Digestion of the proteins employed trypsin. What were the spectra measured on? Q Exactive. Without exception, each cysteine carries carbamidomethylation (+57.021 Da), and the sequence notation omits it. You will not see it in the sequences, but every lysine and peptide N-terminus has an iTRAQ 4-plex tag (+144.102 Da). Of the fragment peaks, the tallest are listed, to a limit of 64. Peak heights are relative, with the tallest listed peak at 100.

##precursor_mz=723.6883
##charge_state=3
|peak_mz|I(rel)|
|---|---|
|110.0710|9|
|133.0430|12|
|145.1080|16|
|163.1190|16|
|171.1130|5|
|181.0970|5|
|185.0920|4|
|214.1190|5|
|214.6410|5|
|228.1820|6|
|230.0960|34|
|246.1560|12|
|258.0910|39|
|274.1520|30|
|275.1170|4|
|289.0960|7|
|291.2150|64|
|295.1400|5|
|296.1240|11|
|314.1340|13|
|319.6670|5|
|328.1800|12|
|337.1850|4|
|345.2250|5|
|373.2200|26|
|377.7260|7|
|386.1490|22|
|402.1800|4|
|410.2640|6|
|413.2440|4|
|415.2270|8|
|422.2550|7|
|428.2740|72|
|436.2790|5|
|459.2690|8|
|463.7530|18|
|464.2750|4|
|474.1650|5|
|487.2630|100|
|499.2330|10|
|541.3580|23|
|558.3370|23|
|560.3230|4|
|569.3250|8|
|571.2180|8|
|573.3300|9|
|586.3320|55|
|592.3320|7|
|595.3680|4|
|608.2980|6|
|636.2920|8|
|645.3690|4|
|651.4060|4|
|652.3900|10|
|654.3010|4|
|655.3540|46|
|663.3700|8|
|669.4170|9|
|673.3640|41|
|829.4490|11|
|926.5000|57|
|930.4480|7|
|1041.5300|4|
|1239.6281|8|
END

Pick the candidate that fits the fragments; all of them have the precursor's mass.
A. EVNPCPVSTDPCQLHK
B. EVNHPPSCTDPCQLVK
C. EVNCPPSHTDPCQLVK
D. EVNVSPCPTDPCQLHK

Choose D, EVNVSPCPTDPCQLHK. How many b and y ions match? 13 for A, 4 for B, 4 for C and 17 for D.

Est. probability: 90%
Fragment matches:
  291.2150 y1
  428.2740 y2
  214.6410 y2(2+)
  541.3580 y3
  669.4170 y4
  829.4490 y5
  415.2270 y5(2+)
  926.5000 y6
  463.7530 y6(2+)
  1041.5300 y7
  1239.6281 y9
  274.1520 b1
  373.2200 b2
  487.2630 b3
  586.3320 b4
  673.3640 b5
  930.4480 b7
  410.2640 y2-18
  651.4060 y4-18
  652.3900 y4-17
  655.3540 b5-18
  246.1560 a1
  345.2250 a2
  459.2690 a3
  558.3370 a4
  645.3690 a5
  185.0920 SP internal
  214.1190 VN internal
  230.0960 PC-28 internal
  258.0910 PC internal
  289.0960 CQ internal
  296.1240 PTD-18 internal
  314.1340 PTD internal
  386.1490 PCQ internal
  402.1800 CQL internal
  474.1650 CPTD internal
  499.2330 PCQL internal
  571.2180 PCPTD internal
  636.2920 PCQLH internal
  110.0710 immonium H
  133.0430 immonium C(cam)
  145.1080 tag ion